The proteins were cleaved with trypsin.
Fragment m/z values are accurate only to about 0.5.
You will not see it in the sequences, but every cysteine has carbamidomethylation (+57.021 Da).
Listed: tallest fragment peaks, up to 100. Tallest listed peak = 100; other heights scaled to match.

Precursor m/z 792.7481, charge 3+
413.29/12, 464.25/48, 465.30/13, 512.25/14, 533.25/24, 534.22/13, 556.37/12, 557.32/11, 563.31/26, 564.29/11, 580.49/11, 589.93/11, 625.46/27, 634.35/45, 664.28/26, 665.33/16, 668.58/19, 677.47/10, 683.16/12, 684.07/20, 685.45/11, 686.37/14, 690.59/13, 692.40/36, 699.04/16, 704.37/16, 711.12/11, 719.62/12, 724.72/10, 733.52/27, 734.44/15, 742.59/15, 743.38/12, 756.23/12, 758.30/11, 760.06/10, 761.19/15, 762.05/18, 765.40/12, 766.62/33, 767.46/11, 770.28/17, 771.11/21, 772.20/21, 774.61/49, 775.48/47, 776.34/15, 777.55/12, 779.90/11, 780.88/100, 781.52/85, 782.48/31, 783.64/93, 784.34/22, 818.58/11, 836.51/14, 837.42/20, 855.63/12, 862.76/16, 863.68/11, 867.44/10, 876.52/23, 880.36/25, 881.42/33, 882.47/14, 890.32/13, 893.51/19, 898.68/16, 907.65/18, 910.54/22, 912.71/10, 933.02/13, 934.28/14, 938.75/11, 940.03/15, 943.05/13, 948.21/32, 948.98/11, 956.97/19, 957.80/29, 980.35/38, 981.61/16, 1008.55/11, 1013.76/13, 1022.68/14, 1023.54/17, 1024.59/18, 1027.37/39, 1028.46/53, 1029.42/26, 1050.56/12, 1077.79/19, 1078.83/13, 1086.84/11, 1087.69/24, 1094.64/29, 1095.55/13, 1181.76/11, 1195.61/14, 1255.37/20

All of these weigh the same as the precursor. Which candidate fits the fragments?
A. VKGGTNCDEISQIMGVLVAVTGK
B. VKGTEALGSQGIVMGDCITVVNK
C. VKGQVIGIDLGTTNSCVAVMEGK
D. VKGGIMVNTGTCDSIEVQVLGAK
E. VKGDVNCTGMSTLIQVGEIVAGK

VKGQVIGIDLGTTNSCVAVMEGK, labeled C. For the b and y ions, the match counts are 5 for A, 8 for B, 23 for C, 6 for D and 7 for E.

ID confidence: near certain
What each peak is: 464.25 -> y4; 563.31 -> y5; 634.35 -> y6; 980.35 -> y9; 1195.61 -> y11; 677.47 -> y13++; 933.02 -> y18++; 413.29 -> b4; 625.46 -> b6; 910.54 -> b9; 1181.76 -> b12; 699.04 -> b14++; 742.59 -> b15++; 907.65 -> b18++; 1022.68 -> b20++; 948.21 -> b19-H2O++; 876.52 -> y17++ or y8-NH3; 893.51 -> y8 or b9-NH3; 465.30 -> y4 isotope; 564.29 -> y5 isotope